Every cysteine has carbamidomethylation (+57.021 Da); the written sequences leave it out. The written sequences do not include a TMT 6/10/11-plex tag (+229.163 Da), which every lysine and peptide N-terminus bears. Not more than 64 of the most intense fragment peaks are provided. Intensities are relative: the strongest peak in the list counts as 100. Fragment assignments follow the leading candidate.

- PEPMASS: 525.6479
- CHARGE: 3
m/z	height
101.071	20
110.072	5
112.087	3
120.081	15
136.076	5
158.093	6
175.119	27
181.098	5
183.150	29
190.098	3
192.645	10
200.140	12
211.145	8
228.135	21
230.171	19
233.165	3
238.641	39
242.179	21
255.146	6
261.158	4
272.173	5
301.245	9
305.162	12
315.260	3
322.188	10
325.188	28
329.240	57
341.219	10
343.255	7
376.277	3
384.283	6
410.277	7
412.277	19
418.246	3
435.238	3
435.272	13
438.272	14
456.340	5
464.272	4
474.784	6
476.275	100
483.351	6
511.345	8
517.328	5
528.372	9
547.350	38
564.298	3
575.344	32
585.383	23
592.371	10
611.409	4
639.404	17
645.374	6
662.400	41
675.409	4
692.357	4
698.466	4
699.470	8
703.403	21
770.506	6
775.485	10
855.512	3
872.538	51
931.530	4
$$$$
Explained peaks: y1 at 175.119, y2 at 322.188, y3 at 435.272, y5 at 662.400, y6 at 775.485, y7 at 872.538, b1 at 329.240, b2 at 476.275, b3 at 575.344, b4 at 703.403, y1-17 at 158.093, y2-17 at 305.162, y3-17 at 418.246, y5-17 at 645.374, y7-17 at 855.512, b2-64 at 412.277, b3-64 at 511.345, b4-64 at 639.404, a1 at 301.245, a3 at 547.350, a4 at 675.409, internal PI-28 at 183.150, internal VQ-28 at 200.140, internal PI at 211.145, internal VQ at 228.135, internal IF-28 at 233.165, internal IF at 261.158, internal VQP at 325.188, internal INL at 341.219, internal VQPI at 438.272, imm(Q) at 101.071, imm(R-17) at 112.087, imm(F) at 120.081, tag ion at 230.171
Candidate: VM(ox)VQPINLIFR
Reliability: 0.99
Modified residues: oxidation on M2
Elemental formula: C70[13C]4H124N17[15N]O17S
Calculated monoisotopic mass: 1573.9217 Da
Error: +0.1 ppm
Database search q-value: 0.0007
Species: Homo sapiens

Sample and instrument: Sample organism: Homo sapiens. Tryptic digestion, TMT 10-plex labelling of eight samples, pooling, basic reversed-phase HPLC into 12 fractions; each fraction analysed directly for proteome and after phosphopeptide enrichment; HCD on Q Exactive HF-X; MaxQuant/Andromeda peak lists. Sample details: strain: iPSC line with NKX2-1 GFP and SFTPC tdTomato reporters; material: iPSC-derived alveolar epithelial type 2 cells; genotype: doxycycline-inducible KRAS G12D in AAVS1; extract: whole proteome; tmt mix: doxycycline vs vehicle. Protease: trypsin. Measured on Q Exactive HF-X. Multiply charged fragments may be listed at their singly charged m/z, since the data were charge-deconvoluted.